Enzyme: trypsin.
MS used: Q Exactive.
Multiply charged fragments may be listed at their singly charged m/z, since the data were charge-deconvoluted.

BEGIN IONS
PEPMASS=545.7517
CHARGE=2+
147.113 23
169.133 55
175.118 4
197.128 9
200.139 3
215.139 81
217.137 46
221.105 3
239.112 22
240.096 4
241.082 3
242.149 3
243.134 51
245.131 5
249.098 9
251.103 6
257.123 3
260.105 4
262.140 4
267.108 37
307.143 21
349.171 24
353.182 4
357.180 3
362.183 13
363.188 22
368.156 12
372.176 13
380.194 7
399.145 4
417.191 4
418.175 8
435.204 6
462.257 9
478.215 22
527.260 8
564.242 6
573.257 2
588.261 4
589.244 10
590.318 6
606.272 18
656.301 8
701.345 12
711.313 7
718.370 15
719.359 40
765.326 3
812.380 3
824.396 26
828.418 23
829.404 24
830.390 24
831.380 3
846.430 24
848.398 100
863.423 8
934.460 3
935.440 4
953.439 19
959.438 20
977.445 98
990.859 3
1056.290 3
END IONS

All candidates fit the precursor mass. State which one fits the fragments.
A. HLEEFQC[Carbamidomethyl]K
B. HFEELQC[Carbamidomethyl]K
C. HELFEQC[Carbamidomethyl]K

Answer: C

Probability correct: 99%
Fragment matches:
- 267.108: b(2)
- 824.396: y(6)
- 147.113: y(1)
- 239.112: a(2)
- 307.143: y(2)
- 953.439: y(7)
- 362.183: b(3)-H2O
- 249.098: b(2)-H2O
- 418.175: y(3)-NH3
- 527.260: b(4)
- 656.301: b(5)
- 380.194: b(3)
- 711.313: y(5)
- 564.242: y(4)
- 435.204: y(3)
- 417.191: y(3)-H2O